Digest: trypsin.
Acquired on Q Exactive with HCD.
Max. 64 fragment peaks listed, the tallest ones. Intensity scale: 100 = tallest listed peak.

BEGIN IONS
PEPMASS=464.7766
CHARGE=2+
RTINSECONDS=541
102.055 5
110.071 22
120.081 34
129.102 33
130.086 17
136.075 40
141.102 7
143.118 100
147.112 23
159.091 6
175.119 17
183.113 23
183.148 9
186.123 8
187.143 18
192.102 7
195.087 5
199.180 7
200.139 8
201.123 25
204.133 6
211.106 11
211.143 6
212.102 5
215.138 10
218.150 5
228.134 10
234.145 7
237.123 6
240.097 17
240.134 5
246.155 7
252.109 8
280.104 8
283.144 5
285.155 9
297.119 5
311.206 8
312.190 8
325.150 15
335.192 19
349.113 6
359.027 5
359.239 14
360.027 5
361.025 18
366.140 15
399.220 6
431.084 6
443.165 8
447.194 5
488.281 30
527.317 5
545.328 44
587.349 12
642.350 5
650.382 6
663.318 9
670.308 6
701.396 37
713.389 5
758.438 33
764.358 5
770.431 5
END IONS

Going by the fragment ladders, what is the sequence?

The neutral mass is 927.539 Da for the 2+ precursor at m/z 464.7766.

y series (read from the C-terminus; start 19.018, water plus a proton):
y1 147.112: +128.094 = K
y2 234.145: +87.033 = S
y3 335.192: +101.047 = T
y5 545.328: +210.136 = a gap (could be L/I + P, in either order)
y? 758.438: +213.110 = a gap (could be G + R, or N + V, in either order)
Subtract the last y ion from the whole peptide (MH+): 170.11 = L/I with the terminal +57.02

Take a proton (1.007) as the start and read the b series from the N-terminus:
b2 228.134: +227.127 = a gap (could be A + R, or L/I + N, or Q + V, in either order)
b3 285.155: +57.021 = G

b 228.134 plus y 758.438 differs from the neutral mass plus two protons by 57.02 = G
b 285.155 plus y 545.328 differs from the neutral mass plus two protons by 99.07 = V

What the steps support is (cam)-LGGV(210.136 Da)TSK; they leave the rest open. L is written for L/I.

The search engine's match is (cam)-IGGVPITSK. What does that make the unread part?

- PI: calculated 210.137, observed 210.136
Its calculated mass is 927.539 Da, and the precursor gives 927.539.

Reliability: very likely, 85%
Peak annotations: y1 (147.112) | y2 (234.145) | y3 (335.192) | y5 (545.328) | y8 (758.438) | b2 (228.134) | b3 (285.155) | y1-H2O (129.102) | y1-NH3 (130.086) | y5-H2O (527.317) | a1 (143.118) | a2 (200.139) | PIT internal (312.190) | PITS internal (399.220)